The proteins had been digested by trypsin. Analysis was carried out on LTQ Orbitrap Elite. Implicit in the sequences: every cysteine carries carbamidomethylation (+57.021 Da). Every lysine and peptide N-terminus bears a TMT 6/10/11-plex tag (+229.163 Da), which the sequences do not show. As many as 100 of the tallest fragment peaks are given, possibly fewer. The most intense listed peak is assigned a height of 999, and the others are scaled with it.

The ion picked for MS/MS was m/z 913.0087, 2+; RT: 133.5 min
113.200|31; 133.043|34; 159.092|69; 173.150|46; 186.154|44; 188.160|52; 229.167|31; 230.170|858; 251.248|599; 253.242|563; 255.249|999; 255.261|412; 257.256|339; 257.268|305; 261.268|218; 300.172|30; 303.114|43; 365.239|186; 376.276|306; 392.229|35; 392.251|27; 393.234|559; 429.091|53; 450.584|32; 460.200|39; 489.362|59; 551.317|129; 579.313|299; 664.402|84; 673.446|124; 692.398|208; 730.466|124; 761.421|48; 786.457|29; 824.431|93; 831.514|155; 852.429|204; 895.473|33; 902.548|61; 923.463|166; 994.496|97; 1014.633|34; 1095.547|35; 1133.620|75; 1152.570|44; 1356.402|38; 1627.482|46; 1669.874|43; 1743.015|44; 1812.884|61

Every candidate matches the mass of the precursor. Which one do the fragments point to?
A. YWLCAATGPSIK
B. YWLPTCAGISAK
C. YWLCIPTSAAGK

A
Tally of matched b and y ions: 15 for A, 5 for B and 6 for C.

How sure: 99%
Marked peaks: {"Imm-C(cam)": 133.043, "Imm-W": 159.092, "tag ion": 230.170, "int CAA": 303.114, "a1": 365.239, "y1": 376.276, "b1": 393.234, "int WLC": 460.200, "y2": 489.362, "a2": 551.317, "b2": 579.313, "a3": 664.402, "y4": 673.446, "b3": 692.398, "y5": 730.466, "a4": 824.431, "y6": 831.514, "b4": 852.429, "a5": 895.473, "y7": 902.548, "b5": 923.463, "b6": 994.496, "b7": 1095.547, "y9": 1133.620, "b8": 1152.570}